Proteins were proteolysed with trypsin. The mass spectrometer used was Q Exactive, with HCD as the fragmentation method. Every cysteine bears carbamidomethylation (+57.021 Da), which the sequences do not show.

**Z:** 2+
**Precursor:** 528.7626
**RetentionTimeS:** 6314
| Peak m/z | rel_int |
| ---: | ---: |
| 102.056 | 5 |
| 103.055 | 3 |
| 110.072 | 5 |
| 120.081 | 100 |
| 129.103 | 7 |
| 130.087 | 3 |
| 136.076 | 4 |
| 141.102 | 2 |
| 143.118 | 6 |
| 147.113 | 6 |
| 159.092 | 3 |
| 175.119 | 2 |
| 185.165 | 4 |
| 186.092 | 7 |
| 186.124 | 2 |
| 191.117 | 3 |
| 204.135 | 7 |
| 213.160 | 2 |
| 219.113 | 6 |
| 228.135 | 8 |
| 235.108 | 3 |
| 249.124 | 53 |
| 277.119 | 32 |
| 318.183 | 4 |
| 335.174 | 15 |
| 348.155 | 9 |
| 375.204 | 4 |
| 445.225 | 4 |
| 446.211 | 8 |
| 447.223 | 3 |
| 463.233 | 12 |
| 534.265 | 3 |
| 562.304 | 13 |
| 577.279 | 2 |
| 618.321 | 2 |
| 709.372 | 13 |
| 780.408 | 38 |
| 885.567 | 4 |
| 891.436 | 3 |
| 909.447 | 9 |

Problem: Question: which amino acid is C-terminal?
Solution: K, that is, lysine.

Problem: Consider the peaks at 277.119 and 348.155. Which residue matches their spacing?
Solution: The two peaks differ by 71.036; this matches alanine (A), residue mass 71.037.

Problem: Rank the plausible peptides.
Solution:
1) FEAFVQMGK, near certain

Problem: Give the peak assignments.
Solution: 120.08 -> imm(F), 249.12 -> a2, 780.41 -> y7, 277.12 -> b2, 335.17 -> y3, 562.30 -> y5, 709.37 -> y6, 463.23 -> y4, 909.45 -> y8, 348.16 -> b3, 228.14 -> int VQ, 446.21 -> y4-NH3, 129.10 -> y1-H2O, 204.14 -> y2, 219.11 -> int AF, 147.11 -> y1, 102.06 -> imm(E), 318.18 -> int AFV, 445.23 -> y4-H2O, 375.20 -> int FVQ, 191.12 -> int AF-CO, 891.44 -> y8-H2O, 130.09 -> y1-NH3, 447.22 -> int EAFV, 186.12 -> y2-H2O

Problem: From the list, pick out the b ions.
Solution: b2 and b3.

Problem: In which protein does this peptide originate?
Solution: Interleukin-1 receptor-associated kinase 4 (IRAK4, A0A8V0XDR5, Gallus gallus), residues 56 to 64; number of other genes with the same peptide: 1.

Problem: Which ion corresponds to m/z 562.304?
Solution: At m/z 562.304 the ion is y5, which denotes the last 5 residues (VQMGK), charge 1+.

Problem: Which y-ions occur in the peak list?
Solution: y1, y2, y3, y4, y5, y6, y7 and y8.